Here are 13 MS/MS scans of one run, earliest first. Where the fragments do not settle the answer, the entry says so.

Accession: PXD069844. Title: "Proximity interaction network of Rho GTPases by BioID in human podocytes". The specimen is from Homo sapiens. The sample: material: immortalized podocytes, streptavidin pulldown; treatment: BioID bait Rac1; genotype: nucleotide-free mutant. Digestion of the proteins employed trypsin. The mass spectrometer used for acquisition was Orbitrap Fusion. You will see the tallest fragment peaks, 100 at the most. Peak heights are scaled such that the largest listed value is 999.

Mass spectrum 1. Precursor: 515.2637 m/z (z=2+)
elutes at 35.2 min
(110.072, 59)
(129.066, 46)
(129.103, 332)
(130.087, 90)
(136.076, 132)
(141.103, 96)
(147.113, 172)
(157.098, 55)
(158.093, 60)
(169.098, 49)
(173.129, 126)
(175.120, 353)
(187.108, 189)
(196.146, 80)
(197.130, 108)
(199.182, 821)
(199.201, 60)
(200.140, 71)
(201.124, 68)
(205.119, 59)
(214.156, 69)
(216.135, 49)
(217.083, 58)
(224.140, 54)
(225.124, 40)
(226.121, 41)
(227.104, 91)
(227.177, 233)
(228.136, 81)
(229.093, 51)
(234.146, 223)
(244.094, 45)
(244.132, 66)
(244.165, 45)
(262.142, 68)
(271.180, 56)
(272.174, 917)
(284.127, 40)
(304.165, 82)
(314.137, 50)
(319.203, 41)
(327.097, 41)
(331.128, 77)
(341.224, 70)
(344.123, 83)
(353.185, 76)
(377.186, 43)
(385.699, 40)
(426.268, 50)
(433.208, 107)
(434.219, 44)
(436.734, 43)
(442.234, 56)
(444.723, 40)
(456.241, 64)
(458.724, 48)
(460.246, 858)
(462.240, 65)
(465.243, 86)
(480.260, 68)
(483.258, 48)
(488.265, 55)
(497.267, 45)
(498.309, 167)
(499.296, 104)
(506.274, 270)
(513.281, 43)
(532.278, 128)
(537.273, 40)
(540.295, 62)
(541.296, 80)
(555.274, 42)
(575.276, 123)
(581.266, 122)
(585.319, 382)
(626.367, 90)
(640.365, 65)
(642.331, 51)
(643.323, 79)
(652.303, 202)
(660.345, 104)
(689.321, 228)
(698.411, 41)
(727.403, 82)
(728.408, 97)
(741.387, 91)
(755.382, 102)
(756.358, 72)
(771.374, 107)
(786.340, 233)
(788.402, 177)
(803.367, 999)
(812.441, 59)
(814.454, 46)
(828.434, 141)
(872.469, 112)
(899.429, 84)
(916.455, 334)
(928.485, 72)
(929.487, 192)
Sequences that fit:
1. ILNNDPESK - 99%
Modified residues: none | Precursor error: -1.0 ppm | Taxon: Homo sapiens | Neutral mass: 1028.513 Da | Order not shown by the fragments: P6-E7
Annotation: 803.367 [y7] | 460.246 [y4] | 199.182 [a2] | 916.455 [y8] | 129.103 [y1-H2O] | 506.274 [p-H2O++] | 227.177 [b2] | 786.340 [y7-NH3] | 689.321 [y6] | 234.146 [y2] | 147.113 [y1] | 575.276 [y5] | 130.087 [y1-NH3] | 899.429 [y8-NH3] | 344.123 [internal NND] | 341.224 [b3] | 442.234 [y4-H2O] | 314.137 [internal PES] | 216.135 [y2-H2O] | 458.724 [y8++]

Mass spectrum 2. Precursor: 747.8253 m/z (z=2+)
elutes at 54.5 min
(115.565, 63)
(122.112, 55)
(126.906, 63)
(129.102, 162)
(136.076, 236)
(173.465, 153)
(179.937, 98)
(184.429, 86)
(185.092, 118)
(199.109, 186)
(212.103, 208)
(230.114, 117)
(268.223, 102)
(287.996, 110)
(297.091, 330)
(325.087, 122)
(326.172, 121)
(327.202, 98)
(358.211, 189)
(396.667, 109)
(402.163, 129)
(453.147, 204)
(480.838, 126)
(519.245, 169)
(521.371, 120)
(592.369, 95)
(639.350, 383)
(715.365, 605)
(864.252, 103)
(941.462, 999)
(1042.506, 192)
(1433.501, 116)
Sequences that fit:
1. YC(+58.01)QTPEPVEENK - 90%
Modified residues: carboxymethylation on C2 | Precursor error: +1.1 ppm | Taxon: Homo sapiens | Neutral mass: 1493.636 Da | Order not shown by the fragments: Y1-C2, P5-E6, P7-V8, E9-K12
Annotation: 941.462 [y8] | 715.365 [y6] | 297.091 [a2] | 136.076 [imm. Y] | 212.103 [internal QT-H2O] | 453.147 [b3] | 1042.506 [y9] | 199.109 [internal TP] | 519.245 [y4] | 129.102 [y1-H2O] | 325.087 [b2] | 326.172 [internal EPV] | 230.114 [internal QT]

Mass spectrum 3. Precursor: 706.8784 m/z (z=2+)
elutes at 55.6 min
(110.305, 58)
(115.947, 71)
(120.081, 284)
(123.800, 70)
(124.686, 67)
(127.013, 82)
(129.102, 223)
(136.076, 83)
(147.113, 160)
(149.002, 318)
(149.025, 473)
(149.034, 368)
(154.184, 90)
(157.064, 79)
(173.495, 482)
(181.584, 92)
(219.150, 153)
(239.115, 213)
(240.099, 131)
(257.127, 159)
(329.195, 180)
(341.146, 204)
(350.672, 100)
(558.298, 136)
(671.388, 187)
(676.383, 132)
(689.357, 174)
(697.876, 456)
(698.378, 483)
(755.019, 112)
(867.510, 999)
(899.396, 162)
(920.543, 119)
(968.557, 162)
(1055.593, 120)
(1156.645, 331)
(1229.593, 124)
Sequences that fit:
1. QQTSTPVLTQPGR - 99%
Modified residues: none | Precursor error: +0.2 ppm | Taxon: Homo sapiens | Neutral mass: 1411.742 Da | Order not shown by the fragments: P6-V7, T9-Q10, P11-R13
Annotation: 867.510 [y8] | 698.378 [p-NH3++] | 697.876 [p-H2O++] | 1156.645 [y11] | 239.115 [b2-H2O] | 341.146 [b3-NH3] | 671.388 [y6] | 329.195 [y3] | 968.557 [y9] | 257.127 [b2] | 558.298 [y5] | 240.099 [b2-NH3] | 1055.593 [y10]

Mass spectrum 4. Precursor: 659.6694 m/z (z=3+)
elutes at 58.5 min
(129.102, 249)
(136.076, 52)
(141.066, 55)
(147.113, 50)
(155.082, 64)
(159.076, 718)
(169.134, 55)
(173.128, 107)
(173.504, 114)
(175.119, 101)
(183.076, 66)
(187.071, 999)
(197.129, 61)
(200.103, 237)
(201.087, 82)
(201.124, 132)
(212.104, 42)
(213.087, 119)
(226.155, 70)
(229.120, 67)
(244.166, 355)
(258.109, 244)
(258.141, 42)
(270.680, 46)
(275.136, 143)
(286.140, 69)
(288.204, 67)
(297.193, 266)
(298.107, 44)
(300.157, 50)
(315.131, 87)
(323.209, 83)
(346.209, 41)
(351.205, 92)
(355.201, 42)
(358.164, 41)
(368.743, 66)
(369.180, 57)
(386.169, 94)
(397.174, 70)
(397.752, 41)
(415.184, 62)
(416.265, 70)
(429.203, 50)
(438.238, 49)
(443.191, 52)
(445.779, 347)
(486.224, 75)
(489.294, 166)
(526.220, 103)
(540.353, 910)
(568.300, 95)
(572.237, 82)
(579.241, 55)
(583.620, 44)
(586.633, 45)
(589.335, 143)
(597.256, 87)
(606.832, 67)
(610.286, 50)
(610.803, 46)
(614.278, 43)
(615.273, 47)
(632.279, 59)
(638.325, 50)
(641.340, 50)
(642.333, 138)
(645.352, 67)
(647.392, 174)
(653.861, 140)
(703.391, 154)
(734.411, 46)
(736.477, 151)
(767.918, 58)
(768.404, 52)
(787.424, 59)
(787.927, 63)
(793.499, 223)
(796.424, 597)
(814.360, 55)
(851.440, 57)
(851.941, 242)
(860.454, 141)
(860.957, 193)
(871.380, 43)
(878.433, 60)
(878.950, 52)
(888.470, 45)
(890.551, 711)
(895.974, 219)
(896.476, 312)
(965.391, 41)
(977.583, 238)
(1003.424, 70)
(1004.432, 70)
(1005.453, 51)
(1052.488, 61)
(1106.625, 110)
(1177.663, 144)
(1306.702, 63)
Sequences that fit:
1. DAAQGEVEAESPGPVPAKPK - 99%
Modified residues: none | Precursor error: +0.6 ppm | Neutral mass: 1975.986 Da | Order not shown by the fragments: D1-A2, P14-V15, P16-K18
Annotation: 187.071 [b2] | 540.353 [y5] | 159.076 [a2] | 890.551 [y9] | 796.424 [y16++] | 244.166 [y2] | 445.779 [y9++] | 896.476 [y18++ 13C] | 297.193 [internal PAK] | 129.102 [y1-H2O] | 258.109 [b3] | 851.941 [y17-NH3++] | 977.583 [y10] | 200.103 [internal AQ] | 793.499 [y8] | 895.974 [y18++] | 860.957 [y17++ 13C] | 489.294 [y10++] | 703.391 [y14++] | 736.477 [y7] | 1177.663 [y12] | 589.335 [y12++] | 860.454 [y17++] | 653.861 [y13++] | 201.124 [internal EV-CO] | 1106.625 [y11] | 386.169 [b4] | 351.205 [internal PGPV] | 315.131 [internal QGE] | 201.087 [internal EA] | 572.237 [b6] | 226.155 [y2-H2O] | 286.140 [internal GEV] | 229.120 [internal EV] | 183.076 [internal EA-H2O] | 368.743 [y7++] | 155.082 [internal PG] | 1306.702 [y13] | 787.927 [y16-H2O++ 13C] | 415.184 [internal GEVE] | 197.129 [internal PV] | 787.424 [y16-H2O++] | 767.918 [y15++] | 851.440 [y17-H2O++] | 169.134 [internal PV-CO] | 443.191 [b5] | 147.113 [y1] | 300.157 [internal VEA] | 429.203 [internal EVEA] | 270.680 [y5++] | 871.380 [b9] | 358.164 [internal EVE]

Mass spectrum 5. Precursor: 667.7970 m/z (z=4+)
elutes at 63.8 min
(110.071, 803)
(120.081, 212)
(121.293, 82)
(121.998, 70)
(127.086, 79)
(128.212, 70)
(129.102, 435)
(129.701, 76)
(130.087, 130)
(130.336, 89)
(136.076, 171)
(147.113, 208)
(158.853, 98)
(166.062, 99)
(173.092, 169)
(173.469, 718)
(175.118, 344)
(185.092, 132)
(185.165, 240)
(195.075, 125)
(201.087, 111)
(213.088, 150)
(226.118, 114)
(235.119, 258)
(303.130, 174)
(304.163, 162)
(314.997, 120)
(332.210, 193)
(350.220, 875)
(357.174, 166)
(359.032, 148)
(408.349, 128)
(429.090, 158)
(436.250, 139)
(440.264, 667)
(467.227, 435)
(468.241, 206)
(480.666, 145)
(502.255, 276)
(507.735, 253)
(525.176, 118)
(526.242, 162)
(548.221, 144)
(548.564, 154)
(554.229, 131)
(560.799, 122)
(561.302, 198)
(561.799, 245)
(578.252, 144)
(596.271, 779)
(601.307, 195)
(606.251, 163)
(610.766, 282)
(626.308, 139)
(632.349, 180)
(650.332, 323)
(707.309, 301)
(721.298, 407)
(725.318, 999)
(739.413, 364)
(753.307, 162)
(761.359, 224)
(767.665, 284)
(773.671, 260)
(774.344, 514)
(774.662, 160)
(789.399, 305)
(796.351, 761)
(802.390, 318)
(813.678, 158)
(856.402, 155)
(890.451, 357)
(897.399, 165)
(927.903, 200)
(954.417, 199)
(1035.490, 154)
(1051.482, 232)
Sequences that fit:
1. LVHPTDKFC(+58.01)NKDC(+58.01)PGTAEEYER - 90%
Modified residues: carboxymethylation on C9 and carboxymethylation on C13 | Precursor error: +0.3 ppm | Taxon: Homo sapiens | Neutral mass: 2667.159 Da | Order not shown by the fragments: L1-H3, P4-C13
Annotation: 725.318 [y5] | 350.220 [b3] | 110.071 [imm. H] | 596.271 [y4] | 796.351 [y6] | 467.227 [y3] | 175.118 [y1] | 707.309 [y5-H2O] | 185.165 [a2] | 1051.482 [y9] | 120.081 [imm. F] | 954.417 [y8] | 332.210 [b3-H2O] | 136.076 [imm. Y] | 897.399 [y7] | 304.163 [y2] | 526.242 [y9++]

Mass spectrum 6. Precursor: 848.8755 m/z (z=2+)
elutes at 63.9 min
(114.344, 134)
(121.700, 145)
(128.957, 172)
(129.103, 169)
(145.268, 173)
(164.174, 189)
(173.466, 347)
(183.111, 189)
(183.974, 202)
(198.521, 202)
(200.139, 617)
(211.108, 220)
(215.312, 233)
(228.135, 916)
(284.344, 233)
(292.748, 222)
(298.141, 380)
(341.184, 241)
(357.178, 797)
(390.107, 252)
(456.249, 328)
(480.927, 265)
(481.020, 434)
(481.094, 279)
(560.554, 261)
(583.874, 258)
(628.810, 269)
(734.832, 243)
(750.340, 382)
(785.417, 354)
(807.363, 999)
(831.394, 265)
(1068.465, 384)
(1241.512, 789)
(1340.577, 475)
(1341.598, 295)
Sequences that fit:
1. NLEVSSC(+58.01)VGSGGSSEAR - 90%
Modified residues: carboxymethylation on C7 | Precursor error: -0.3 ppm | Taxon: Homo sapiens | Neutral mass: 1695.736 Da | Order not shown by the fragments: N1-L2, S5-V8, S10-R17
Annotation: 807.363 [y9] | 228.135 [b2] | 357.178 [b3] | 1241.512 [y13] | 200.139 [a2] | 1340.577 [y14] | 750.340 [y8] | 456.249 [b4] | 211.108 [b2-NH3]

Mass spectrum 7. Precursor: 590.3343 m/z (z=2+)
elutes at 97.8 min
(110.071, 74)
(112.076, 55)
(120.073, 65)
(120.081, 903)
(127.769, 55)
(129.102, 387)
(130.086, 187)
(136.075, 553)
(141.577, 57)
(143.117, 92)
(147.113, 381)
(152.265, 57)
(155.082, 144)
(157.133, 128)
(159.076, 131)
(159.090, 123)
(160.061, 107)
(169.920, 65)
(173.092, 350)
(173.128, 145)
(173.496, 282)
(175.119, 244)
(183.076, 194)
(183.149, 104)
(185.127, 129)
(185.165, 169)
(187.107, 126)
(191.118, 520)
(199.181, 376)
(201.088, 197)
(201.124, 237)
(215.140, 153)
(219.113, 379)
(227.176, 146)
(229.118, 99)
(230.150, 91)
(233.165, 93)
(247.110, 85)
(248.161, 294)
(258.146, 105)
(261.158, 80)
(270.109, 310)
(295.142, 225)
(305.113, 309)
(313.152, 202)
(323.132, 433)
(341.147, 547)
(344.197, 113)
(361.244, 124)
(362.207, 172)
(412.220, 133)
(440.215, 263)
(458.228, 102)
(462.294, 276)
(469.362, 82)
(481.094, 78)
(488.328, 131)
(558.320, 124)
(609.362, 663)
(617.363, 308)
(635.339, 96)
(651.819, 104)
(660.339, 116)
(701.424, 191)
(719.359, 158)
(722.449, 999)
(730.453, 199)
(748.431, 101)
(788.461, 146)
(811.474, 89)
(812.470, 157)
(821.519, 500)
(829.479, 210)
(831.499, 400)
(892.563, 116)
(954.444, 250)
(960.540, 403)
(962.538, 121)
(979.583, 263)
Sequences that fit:
1. EASAVLFTITK - 99%
Modified residues: none | Precursor error: -0.5 ppm | Taxon: Homo sapiens | Neutral mass: 1178.654 Da | Order not shown by the fragments: E1-A2
Annotation: 722.449 [y6] | 120.081 [imm. F] | 609.362 [y5] | 341.147 [b4-H2O] | 821.519 [y7] | 129.102 [y1-H2O] | 147.113 [y1] | 173.092 [a2] | 270.109 [b3-H2O] | 248.161 [y2] | 462.294 [y4] | 440.215 [b5-H2O] | 979.583 [y9] | 201.088 [b2] | 183.076 [b2-H2O] | 130.086 [y1-NH3] | 362.207 [internal LFT] | 361.244 [y3] | 892.563 [y8] | 344.197 [internal LFT-H2O] | 258.146 [internal SAV] | 458.228 [b5] | 230.150 [y2-H2O]

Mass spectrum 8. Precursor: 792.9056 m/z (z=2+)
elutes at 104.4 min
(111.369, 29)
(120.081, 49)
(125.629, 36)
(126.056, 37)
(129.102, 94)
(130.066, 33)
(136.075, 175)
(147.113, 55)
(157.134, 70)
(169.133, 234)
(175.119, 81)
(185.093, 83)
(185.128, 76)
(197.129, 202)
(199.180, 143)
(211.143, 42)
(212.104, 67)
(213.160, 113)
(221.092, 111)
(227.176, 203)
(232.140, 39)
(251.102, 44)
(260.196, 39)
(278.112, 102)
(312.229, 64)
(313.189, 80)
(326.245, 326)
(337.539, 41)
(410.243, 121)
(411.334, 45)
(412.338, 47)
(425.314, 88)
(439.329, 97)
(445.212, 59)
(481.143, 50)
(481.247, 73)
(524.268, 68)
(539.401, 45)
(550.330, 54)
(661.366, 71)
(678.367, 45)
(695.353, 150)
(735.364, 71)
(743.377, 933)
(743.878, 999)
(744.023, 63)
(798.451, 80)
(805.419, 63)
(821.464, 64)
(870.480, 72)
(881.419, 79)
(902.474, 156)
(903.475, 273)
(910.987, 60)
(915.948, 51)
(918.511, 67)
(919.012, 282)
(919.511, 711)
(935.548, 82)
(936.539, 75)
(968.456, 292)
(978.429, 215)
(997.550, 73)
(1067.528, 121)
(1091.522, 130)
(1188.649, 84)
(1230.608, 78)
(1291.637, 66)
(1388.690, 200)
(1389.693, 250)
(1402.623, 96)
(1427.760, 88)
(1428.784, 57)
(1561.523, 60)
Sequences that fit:
1. VPPSLLC(+58.01)EINTNAR - 90%
Modified residues: carboxymethylation on C7 | Precursor error: -0.7 ppm | Taxon: Homo sapiens | Neutral mass: 1583.797 Da | Order not shown by the fragments: S4-L5, C7-A13
Annotation: 743.878 [y13++ 13C] | 743.377 [y13++] | 1389.693 [y12 13C] | 169.133 [a2] | 978.429 [y8] | 197.129 [b2] | 1388.690 [y12] | 1091.522 [y9] | 175.119 [y1] | 1291.637 [y11]
Looks chimeric with: IAGDYVSEEVWYR (2+, m/z 793.88): 185.128 [b2] | 524.268 [y3] | 881.419 [y6] | 968.456 [y7] | 1067.528 [y8]

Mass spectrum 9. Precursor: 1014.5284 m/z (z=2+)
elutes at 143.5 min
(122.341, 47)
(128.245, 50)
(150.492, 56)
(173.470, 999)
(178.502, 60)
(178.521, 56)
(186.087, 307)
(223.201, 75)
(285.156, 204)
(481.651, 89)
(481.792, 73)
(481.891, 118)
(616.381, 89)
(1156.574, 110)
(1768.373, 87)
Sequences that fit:
1. GQVLFDLVC(+58.01)EHLNLLEK - 60%
Neutral mass: 2027.042 Da
Annotation: 186.087 [b2] | 285.156 [b3] | 1156.574 [y9]

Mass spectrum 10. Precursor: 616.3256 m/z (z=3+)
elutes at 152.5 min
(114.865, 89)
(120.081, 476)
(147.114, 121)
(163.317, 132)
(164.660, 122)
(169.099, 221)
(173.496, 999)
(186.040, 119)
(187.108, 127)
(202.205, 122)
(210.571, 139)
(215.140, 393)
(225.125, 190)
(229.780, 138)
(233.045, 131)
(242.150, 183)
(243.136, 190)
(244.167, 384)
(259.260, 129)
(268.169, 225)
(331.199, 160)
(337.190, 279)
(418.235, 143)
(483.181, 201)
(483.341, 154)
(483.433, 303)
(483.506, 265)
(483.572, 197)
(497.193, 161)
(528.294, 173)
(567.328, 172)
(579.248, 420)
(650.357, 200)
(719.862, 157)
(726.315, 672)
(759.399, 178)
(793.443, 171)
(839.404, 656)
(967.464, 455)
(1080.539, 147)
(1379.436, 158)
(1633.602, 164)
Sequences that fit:
1. ELAPAVSVLQLFC(+58.01)SSPK - 99%
Modified residues: carboxymethylation on C13 | Precursor error: +0.2 ppm | Neutral mass: 1845.955 Da | Order not shown by the fragments: E1-L2, A3-V8
Annotation: 726.315 [y6] | 839.404 [y7] | 120.081 [imm. F] | 967.464 [y8] | 579.248 [y5] | 215.140 [a2] | 244.167 [y2] | 268.169 [internal PAV] | 169.099 [internal AP] | 650.357 [b7-H2O] | 243.136 [b2] | 225.125 [b2-H2O] | 242.150 [internal LQ] | 331.199 [y3] | 1080.539 [y9] | 418.235 [y4] | 187.108 [internal VS] | 147.114 [y1]

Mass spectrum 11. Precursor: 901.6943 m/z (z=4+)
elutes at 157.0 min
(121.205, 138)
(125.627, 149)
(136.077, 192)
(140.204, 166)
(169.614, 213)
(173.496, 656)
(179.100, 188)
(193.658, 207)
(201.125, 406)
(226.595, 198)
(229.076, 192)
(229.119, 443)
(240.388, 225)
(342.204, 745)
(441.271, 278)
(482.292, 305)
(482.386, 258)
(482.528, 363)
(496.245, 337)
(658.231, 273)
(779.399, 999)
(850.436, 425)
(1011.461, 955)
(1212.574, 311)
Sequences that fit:
1. DLLVAAEAFSELNHLSPVQGTEASLC(+58.01)APSVYEGK - 60%
Neutral mass: 3602.748 Da
Annotation: 779.399 [y7] | 1011.461 [y9] | 342.204 [b3] | 229.119 [b2] | 850.436 [y8] | 201.125 [a2] | 496.245 [y4] | 441.271 [b4] | 136.077 [imm. Y]

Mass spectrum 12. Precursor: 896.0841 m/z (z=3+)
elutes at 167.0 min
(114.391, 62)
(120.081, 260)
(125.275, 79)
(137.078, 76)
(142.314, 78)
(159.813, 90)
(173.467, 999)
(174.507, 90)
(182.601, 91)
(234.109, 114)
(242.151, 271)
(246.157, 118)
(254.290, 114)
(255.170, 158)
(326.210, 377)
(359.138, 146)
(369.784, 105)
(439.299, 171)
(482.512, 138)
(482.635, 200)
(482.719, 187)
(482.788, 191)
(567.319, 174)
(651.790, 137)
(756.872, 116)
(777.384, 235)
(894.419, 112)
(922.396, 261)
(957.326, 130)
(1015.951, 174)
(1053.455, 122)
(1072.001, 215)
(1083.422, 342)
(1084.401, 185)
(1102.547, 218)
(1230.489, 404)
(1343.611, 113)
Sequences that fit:
1. LQTGFTEPEVLQIFC(+58.01)DTC(+58.01)EAVAR - 90%
Modified residues: carboxymethylation on C15 and carboxymethylation on C18 | Precursor error: +0.1 ppm | Taxon: Homo sapiens | Neutral mass: 2685.230 Da | Order not shown by the fragments: L1-Q2, T3-E7, P8-V10, L11-I13, D16-V21, A22-R23
Annotation: 1230.489 [y10] | 1083.422 [y9] | 242.151 [b2] | 922.396 [y8] | 120.081 [imm. F] | 777.384 [b7] | 1102.547 [b10] | 567.319 [internal PEVLQ] | 246.157 [y2]

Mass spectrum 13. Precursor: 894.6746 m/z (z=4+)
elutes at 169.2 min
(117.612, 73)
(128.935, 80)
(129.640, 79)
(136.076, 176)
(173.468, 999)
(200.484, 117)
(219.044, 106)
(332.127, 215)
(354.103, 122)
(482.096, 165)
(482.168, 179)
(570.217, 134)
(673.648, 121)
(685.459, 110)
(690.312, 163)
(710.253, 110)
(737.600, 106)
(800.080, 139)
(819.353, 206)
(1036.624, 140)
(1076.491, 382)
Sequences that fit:
1. C(+58.01)GILPISQESLLLGDVAYYDYQGSLEEQEER - 60%
Neutral mass: 3574.669 Da
Annotation: 1076.491 [y9] | 332.127 [b3] | 819.353 [y6] | 136.076 [imm. Y] | 690.312 [y5] | 219.044 [b2]